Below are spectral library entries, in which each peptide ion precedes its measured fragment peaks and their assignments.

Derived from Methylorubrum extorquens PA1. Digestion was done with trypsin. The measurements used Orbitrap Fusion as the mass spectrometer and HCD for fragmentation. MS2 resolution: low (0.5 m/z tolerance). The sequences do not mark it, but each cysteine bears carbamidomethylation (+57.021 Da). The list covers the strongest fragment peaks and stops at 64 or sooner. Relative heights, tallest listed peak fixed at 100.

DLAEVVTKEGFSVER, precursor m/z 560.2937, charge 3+
120.17,4.79[Imm-F] 129.18,13.05 141.27,3.85 157.19,4.98[y1-H2O] 173.12,8.56 175.26,3.61[y1]
183.07,6.95 199.25,4.75 200.40,4.10 201.12,100.00[a2] 202.11,4.67 229.06,41.28[b2]
230.13,13.76 300.16,21.44[b3] 304.14,5.46[y2] 328.16,3.88 369.13,4.30 381.43,3.60
383.36,4.76 411.26,3.95[b4-H2O] 429.17,11.89[b4] 438.51,3.73 468.07,6.92 474.51,4.11
476.35,16.26[y8(2+)] 490.12,7.54 491.15,7.29 518.44,4.61 519.70,4.44 525.57,18.60
526.88,24.57[y9(2+)] 540.00,4.41 543.33,3.81 544.10,3.61 547.68,5.16 548.41,9.71
551.28,5.37 553.87,20.12 554.77,8.86 567.46,4.38 576.39,27.83[y10(2+)] 603.63,3.55
625.88,32.28[y11(2+)] 626.64,7.17 637.41,5.99[y5] 681.61,14.32[y12-H2O(2+)] 690.45,25.37[y12(2+)] 691.29,5.85
694.36,23.07[y6] 695.56,5.66[y6+i] 708.01,6.02 717.16,4.08 726.01,58.11[y13(2+)] 726.87,14.07
754.46,6.92 757.70,3.81 789.67,3.83 823.45,33.06[y7] 824.43,6.73[y7+i] 951.60,11.61[y8]
952.56,3.71[y8+i] 1052.58,14.60[y9] 1053.66,4.85[y9+i] 1151.69,3.77[y10]
P(correct): 99%

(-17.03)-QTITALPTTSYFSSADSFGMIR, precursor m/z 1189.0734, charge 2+
282.11,4.92 288.30,5.68[y2] 369.17,5.63 409.16,85.25[b4-H2O] 410.24,5.76 427.16,18.35[b4]
476.16,6.46[y4] 480.28,100.00[b5-H2O] 481.21,21.12 482.19,3.90 498.26,32.10[b5] 499.28,11.20[b5+i]
532.29,5.74 575.38,4.63 611.34,14.44[b6] 689.66,4.88 710.39,5.00[y6] 766.40,5.53
767.47,4.01 787.33,6.83 825.69,3.88 827.48,3.92 865.63,5.57 884.19,8.04[y16(2+)]
895.21,4.25 896.55,7.94[y8] 907.67,4.20 934.05,4.25 934.94,3.99 974.47,4.06
983.65,4.11[y9] 984.77,5.59 1017.00,3.99 1026.23,5.27 1054.87,5.17 1063.14,6.05
1070.51,13.46[y10] 1071.62,4.27[y10+i] 1094.67,5.14 1107.14,4.42 1115.40,6.04 1145.10,9.30
1155.52,12.08 1157.60,4.03 1158.21,11.36 1159.14,6.49 1164.33,3.95 1165.41,11.73
1167.95,4.42 1169.01,19.48 1176.07,5.83 1178.28,13.84 1179.18,13.65 1179.92,7.14
1181.12,11.94 1182.35,6.01 1185.10,18.32 1185.83,15.09 1187.04,6.44 1217.63,10.91[y11]
1218.49,8.34[y11+i] 1238.98,5.23 1332.76,4.33 1768.01,6.17
P(correct): 99%

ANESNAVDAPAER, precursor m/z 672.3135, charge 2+
141.20,4.25 158.13,7.63 169.05,13.96[b2-NH3] 175.19,11.80[y1] 186.17,37.96[b2] 238.20,3.99
244.14,9.73 287.15,7.01 297.18,6.12[b3-H2O] 298.05,15.99[b3-NH3] 313.11,6.78 315.17,24.74[b3]
331.02,7.78 339.24,3.92 357.26,5.00[y3-H2O] 367.14,5.49 384.11,7.30[b4-H2O] 385.10,9.59[b4-NH3]
402.24,10.65[b4] 436.11,4.32 438.11,6.93 453.23,3.74 454.00,4.97 455.10,12.25
464.24,6.40 471.12,3.51 472.23,58.59[y4] 473.37,7.69[y4+i] 481.28,10.96 482.22,4.64
498.20,4.53[b5-H2O] 499.11,13.07[b5-NH3] 500.28,3.66[b5-NH3+i] 516.36,4.57[b5] 517.33,3.63 526.52,4.33
535.17,8.64 541.78,3.70 543.30,74.85[y5] 544.25,15.72[y5+i] 552.34,3.98 553.22,10.03
570.18,18.24[b6-NH3] 571.32,5.04[b6-NH3+i] 587.28,13.20[b6] 624.38,5.38 651.39,3.78 652.26,5.51
658.31,100.00[y6] 659.36,23.19[y6+i] 663.60,5.07 669.37,5.50[b7-NH3] 686.36,4.38[b7] 687.35,4.63
757.46,68.80[y7] 758.43,22.25[y7+i] 828.47,46.75[y8] 829.50,9.25[y8+i] 942.48,28.20[y9] 943.48,9.01[y9+i]
1029.58,29.25[y10] 1030.52,12.08[y10+i] 1158.54,6.63[y11] 1266.49,3.38
P(correct): 99%

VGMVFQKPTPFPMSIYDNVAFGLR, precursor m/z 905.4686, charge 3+
120.25,12.90 243.05,16.98 276.18,10.66 288.14,48.12[b3 or y2] 289.11,9.08 298.04,12.95
315.97,10.56 345.16,12.77[y3] 358.24,9.52 359.15,28.71 387.17,17.05[b4] 470.13,11.22
492.30,9.40[y4] 534.34,18.10[b5] 556.79,8.34 563.35,27.76[y5] 595.56,8.03 602.24,11.78
617.25,13.56 637.68,11.47 662.37,23.61[y6 or b6] 675.88,14.47 698.06,10.24 706.30,13.65
729.52,14.15 741.25,8.39 742.30,19.86[y13(2+)] 742.90,15.75 765.42,9.62[b14-H2O(2+)] 766.58,10.33
776.34,31.64[y7] 777.40,9.54[y7+i] 786.28,12.63 787.82,14.64 816.57,8.37 829.57,8.01
846.15,15.44 880.71,13.77 884.74,30.42 890.61,8.29 891.57,25.95[y8] 892.61,17.99[y8+i]
894.50,9.25 896.01,11.46 896.90,71.44 897.83,8.18 899.90,15.17 901.11,100.00
901.92,47.53 903.20,9.94 972.65,10.08 1054.65,53.37[y9] 1055.56,43.41[y9+i] 1082.20,8.06[y19-H2O(2+)]
1098.77,15.66 1161.69,9.57 1164.84,20.90[y20(2+)] 1167.58,14.70[y10] 1232.74,12.73[b11] 1254.64,13.62[y11]
1255.82,13.43[y11+i] 1274.64,9.25 1385.70,9.20[y12] 1483.74,10.55
P(correct): 98%

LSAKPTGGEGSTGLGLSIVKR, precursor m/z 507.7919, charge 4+
120.23,9.26 129.12,68.70 130.06,11.54 143.12,12.75 147.15,10.06 171.11,11.91
173.08,21.06[a2] 175.11,20.69[y1] 197.26,9.57 200.06,16.22 201.08,17.78[b2] 244.19,10.15[a3]
301.52,11.15 372.20,23.12 386.72,13.76 387.33,19.07 402.43,18.88[y3] 413.86,11.68
424.05,12.45 428.50,64.82 442.08,9.89 443.12,23.69 444.03,12.99 464.43,13.29
469.26,11.55 471.92,41.28[y9(2+) or y15-H2O(3+)] 476.33,9.80 484.03,9.16 485.62,11.56 486.35,9.89
490.31,9.92 498.64,21.04 499.61,23.77 515.34,15.90[y4] 522.55,19.96[y10(2+)] 543.91,33.03[b12(2+) or y17(3+)]
557.84,9.58 559.04,13.25 565.99,12.27[y11(2+)] 576.61,10.48 578.09,9.15 586.46,9.67
594.66,34.60[y12(2+)] 602.41,48.52[y5] 603.53,15.85[y5+i] 610.37,12.69 615.28,12.02 633.27,14.37
639.32,53.64[y20(3+)] 643.69,13.56 655.41,11.87[b7] 672.41,12.20 709.52,9.59 715.71,22.83[y6 or y15(2+)]
716.52,9.54 743.45,19.05 744.51,19.65 766.78,15.40[y16(2+)] 772.60,48.55[y7] 773.66,25.96[y7+i]
806.10,24.29 815.24,100.00[y17(2+)] 816.04,36.72 942.84,10.00[y9]
P(correct): 99%